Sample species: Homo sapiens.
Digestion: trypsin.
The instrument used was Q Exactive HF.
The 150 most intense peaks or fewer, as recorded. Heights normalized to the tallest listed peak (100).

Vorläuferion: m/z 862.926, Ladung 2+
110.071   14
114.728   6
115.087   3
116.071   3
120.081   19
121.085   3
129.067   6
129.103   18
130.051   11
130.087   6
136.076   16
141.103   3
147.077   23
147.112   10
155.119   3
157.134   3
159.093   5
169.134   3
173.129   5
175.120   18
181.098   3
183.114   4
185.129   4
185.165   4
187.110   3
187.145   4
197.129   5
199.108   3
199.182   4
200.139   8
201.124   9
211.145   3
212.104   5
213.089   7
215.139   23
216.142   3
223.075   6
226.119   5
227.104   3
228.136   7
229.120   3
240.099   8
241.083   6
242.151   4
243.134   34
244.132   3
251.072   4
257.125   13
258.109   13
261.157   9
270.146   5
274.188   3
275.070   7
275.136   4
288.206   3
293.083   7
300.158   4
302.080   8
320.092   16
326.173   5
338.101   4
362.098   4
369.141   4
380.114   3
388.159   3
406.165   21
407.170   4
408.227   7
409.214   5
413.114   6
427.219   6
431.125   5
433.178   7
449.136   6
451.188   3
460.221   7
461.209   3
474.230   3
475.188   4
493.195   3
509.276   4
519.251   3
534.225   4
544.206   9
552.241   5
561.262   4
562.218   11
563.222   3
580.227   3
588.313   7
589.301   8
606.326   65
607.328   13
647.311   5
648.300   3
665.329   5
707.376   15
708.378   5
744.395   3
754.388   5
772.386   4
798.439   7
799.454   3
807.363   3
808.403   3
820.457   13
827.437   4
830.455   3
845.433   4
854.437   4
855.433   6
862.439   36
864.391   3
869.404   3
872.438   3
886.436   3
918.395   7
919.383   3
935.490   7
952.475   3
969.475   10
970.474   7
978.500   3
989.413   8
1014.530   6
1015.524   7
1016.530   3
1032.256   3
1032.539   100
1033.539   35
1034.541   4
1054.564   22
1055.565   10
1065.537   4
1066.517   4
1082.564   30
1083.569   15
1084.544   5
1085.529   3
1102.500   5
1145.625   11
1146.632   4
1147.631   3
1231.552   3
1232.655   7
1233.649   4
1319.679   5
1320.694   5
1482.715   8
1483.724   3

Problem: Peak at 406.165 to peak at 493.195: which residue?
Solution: Taking the difference yields 87.030, in agreement with serine (S), residue mass 87.032.

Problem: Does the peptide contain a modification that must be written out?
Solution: Yes, report dioxidation on M3.

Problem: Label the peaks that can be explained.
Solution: 120.081 imm(F), 121.085 imm(F) isotope, 129.103 y1-H2O, 130.087 y1-NH3, 147.112 y1, 173.129 internal SL-CO, 181.098 internal TP-H2O, 183.114 internal SL-H2O, 199.108 internal TP, 201.124 internal SL, 211.145 internal LP, 213.089 internal PD, 215.139 a2, 216.142 a2 isotope, 223.075 internal M(diox)S-CO, 229.120 internal DL, 243.134 b2, 244.132 y2-NH3, 251.072 internal M(diox)S, 261.157 y2, 275.070 internal EM(diox)-H2O, 293.083 internal EM(diox), 300.158 internal TPT, 320.092 internal M(diox)SS-H2O, 326.173 internal LPD, 338.101 internal M(diox)SS, 380.114 internal EM(diox)S, 388.159 b3-H2O, 406.165 b3, 407.170 b3 isotope, 408.227 y3, 427.219 internal PDLT, 451.188 internal M(diox)SSL, 460.221 internal PTFN, 475.188 b4-H2O, 493.195 b4, 509.276 y4, 562.218 b5-H2O, 563.222 b5-H2O isotope, 580.227 b5, 588.313 y5-H2O, 589.301 y5-NH3, 606.326 y5, 607.328 y5 isotope, 707.376 y6, 708.378 y6 isotope, 820.457 y7, 935.490 y8, 1014.530 y9-H2O, 1015.524 y9-NH3, 1016.530 y9-NH3 isotope, 1032.539 y9, 1033.539 y9 isotope, 1034.541 y9 2nd isotope, 1145.625 y10, 1146.632 y10 isotope, 1147.631 y10 2nd isotope, 1232.655 y11, 1233.649 y11 isotope, 1319.679 y12, 1320.694 y12 isotope, 1482.715 y13, 1483.724 y13 isotope

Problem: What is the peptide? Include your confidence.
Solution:
  LEM(diox)SSLPDLTPTFNK 90%

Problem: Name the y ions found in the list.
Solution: y1, y2, y3, y4, y5, y6, y7, y8, y9, y10, y11, y12 and y13.